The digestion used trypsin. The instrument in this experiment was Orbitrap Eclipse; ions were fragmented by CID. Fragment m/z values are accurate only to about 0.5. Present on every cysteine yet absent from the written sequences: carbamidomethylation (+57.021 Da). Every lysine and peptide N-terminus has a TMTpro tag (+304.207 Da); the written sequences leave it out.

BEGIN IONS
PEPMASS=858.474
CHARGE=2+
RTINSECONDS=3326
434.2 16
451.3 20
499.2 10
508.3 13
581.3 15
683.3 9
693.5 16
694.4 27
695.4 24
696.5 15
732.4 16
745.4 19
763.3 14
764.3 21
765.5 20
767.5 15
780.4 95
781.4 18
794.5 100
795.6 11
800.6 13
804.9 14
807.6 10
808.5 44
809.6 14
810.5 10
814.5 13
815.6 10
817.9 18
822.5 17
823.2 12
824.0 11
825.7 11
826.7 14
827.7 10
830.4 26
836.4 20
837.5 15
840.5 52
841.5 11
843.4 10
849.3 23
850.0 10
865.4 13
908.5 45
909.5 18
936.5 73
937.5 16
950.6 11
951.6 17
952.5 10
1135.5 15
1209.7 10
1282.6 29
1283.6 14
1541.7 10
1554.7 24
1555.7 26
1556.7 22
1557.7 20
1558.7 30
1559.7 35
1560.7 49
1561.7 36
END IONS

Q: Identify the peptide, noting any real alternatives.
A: EFGGIGAPPSPGVAR
Probability correct: 99%
Close rivals: n/a

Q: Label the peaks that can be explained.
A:
m/z 434.2: b1
m/z 499.2: y5
m/z 581.3: b2
m/z 683.3: y7
m/z 695.4: b4
m/z 780.4: y8
m/z 781.4: y8 isotope
m/z 808.5: b5
m/z 809.6: b5 isotope
m/z 865.4: b6
m/z 908.5: y10
m/z 909.5: y10 isotope
m/z 936.5: b7
m/z 937.5: b7 isotope
m/z 1135.5: y13
m/z 1282.6: y14
m/z 1283.6: y14 isotope
m/z 1541.7: b14

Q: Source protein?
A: Synaptojanin-1 (SYNJ1, O43426), residues 1141 to 1155.

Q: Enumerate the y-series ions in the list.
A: y5, y7, y8, y10, y13 and y14.

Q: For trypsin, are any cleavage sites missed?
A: No.